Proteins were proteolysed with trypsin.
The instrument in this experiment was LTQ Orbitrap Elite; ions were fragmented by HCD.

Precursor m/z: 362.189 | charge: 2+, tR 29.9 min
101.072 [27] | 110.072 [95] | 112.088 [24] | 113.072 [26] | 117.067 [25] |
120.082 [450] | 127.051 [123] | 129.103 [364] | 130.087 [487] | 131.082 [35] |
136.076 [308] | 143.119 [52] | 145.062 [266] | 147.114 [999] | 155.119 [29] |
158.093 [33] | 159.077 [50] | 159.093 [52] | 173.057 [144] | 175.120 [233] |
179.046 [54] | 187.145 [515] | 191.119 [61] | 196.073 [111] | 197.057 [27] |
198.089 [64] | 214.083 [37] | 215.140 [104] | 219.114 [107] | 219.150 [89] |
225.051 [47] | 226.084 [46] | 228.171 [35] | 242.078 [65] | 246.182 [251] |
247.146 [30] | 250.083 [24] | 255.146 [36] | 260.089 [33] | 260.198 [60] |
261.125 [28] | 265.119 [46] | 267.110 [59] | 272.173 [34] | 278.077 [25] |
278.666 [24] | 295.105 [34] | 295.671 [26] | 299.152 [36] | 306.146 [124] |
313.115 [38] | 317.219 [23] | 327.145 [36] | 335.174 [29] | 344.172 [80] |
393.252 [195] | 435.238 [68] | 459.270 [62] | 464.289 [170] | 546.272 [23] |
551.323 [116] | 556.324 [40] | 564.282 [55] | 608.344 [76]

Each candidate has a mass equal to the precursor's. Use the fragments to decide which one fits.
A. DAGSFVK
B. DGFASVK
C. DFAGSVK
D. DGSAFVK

Choice D, DGSAFVK.

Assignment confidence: 99%
Annotation:
- 147.114: y1 +K
- 246.182: y2 +V
- 393.252: y3 +F
- 464.289: y4 +A
- 551.323: y5 +S
- 608.344: y6 +G
- 173.057: b2 +DG
- 260.089: b3 +S
- 129.103: y1-H2O
- 130.087: y1-NH3
- 228.171: y2-H2O
- 295.671: y6-H2O++
- 242.078: b3-H2O
- 313.115: b4-H2O
- 145.062: a2
- 131.082: SA-CO internal
- 159.077: SA internal
- 191.119: AF-CO internal
- 219.114: AF internal
- 219.150: FV-CO internal
- 247.146: FV internal
- 306.146: SAF internal
- 120.082: imm F